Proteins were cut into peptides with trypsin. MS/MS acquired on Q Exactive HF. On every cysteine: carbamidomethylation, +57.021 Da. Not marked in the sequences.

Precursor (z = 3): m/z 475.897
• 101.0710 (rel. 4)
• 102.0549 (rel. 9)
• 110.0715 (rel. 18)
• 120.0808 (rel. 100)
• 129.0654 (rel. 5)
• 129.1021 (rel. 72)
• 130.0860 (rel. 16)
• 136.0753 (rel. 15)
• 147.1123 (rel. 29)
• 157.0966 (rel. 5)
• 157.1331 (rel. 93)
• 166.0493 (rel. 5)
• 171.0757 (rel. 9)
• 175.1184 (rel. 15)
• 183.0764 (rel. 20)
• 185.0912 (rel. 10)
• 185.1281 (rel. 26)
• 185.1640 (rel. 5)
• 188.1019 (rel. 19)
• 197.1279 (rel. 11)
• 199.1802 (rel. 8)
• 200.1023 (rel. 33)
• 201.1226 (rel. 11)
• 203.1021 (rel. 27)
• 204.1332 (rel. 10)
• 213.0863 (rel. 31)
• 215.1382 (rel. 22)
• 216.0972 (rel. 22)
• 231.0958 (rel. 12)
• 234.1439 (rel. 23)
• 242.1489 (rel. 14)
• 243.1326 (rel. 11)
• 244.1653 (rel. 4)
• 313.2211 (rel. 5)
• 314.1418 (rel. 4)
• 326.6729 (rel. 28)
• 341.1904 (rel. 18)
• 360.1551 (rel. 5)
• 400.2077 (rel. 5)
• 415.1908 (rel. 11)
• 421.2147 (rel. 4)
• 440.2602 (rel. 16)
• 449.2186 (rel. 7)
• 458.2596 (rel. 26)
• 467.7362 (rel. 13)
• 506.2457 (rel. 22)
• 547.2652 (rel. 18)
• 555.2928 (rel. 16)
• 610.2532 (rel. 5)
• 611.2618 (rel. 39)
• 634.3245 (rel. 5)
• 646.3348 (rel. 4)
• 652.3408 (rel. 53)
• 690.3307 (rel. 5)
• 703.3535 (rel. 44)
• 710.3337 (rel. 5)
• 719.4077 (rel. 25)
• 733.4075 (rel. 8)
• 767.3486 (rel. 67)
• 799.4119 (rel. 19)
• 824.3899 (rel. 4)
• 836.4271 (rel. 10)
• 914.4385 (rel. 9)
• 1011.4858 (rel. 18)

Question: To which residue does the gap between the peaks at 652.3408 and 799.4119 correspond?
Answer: The peaks are 147.0711 apart, matching phenylalanine (F) with residue mass 147.0684.

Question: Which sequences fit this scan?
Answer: AQNTPDFPDVHGK [99%]

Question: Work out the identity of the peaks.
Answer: [(101.07, "immonium Q"), (110.07, "immonium H"), (120.08, "immonium F"), (129.10, "y1-H2O"), (130.09, "y1-NH3"), (147.11, "y1"), (183.08, "b2-NH3"), (200.10, "b2"), (204.13, "y2"), (314.14, "b3"), (326.67, "y6²⁺"), (341.19, "y3"), (360.16, "internal PDF"), (400.21, "y7²⁺"), (415.19, "b4"), (440.26, "y4"), (506.25, "y9²⁺"), (555.29, "y5"), (610.25, "b6-NH3"), (634.32, "y6-H2O"), (652.34, "y6"), (799.41, "y7"), (914.44, "y8"), (1011.49, "y9")]

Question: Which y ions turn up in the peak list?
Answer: y1, y2, y3, y4, y5, y6, y7, y8 and y9.

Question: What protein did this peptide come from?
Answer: PCI domain-containing protein (A0A7M7M1Y4), residues 216 to 228.